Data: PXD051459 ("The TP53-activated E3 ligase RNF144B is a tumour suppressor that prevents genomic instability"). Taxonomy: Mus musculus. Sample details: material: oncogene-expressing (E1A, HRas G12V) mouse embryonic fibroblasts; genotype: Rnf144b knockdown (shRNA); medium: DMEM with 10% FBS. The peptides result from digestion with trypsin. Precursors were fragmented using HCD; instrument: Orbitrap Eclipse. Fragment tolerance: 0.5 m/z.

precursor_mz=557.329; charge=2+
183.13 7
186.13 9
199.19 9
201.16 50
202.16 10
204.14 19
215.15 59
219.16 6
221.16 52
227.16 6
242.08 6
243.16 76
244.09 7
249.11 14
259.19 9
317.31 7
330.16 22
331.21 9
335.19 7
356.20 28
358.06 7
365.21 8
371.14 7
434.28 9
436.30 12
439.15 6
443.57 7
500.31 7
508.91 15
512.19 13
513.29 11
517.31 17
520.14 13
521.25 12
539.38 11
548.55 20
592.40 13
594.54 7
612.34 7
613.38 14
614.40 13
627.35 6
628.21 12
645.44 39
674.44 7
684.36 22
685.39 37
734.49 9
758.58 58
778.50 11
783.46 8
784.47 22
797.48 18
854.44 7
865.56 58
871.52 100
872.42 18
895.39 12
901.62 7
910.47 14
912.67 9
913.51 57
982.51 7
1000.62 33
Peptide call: LELLQQEIK (very strong)
PTMs: none
Calculated monoisotopic mass: 1112.6441 Da
Share of listed intensity explained: 40%
Bonds covered: 5 of 8
From protein: Protein MIS12 homolog (Mis12, Q9CY25)
Neutral mass: 1112.643 Da
Residues the ladder does not order: Q6-K9
Assignments:
* 215.15 = a2+
* 243.16 = b2+
* 259.19 = y4++
* 356.20 = b3+
* 436.30 = y7++
* 500.31 = y4-NH3+
* 517.31 = y4+
* 548.55 = precursor-H2O++
* 627.35 = y5-H2O+
* 645.44 = y5+
* 758.58 = y6+
* 871.52 = y7+
* 872.42 = y7+ M+1
* 982.51 = y8-H2O+
* 1000.62 = y8+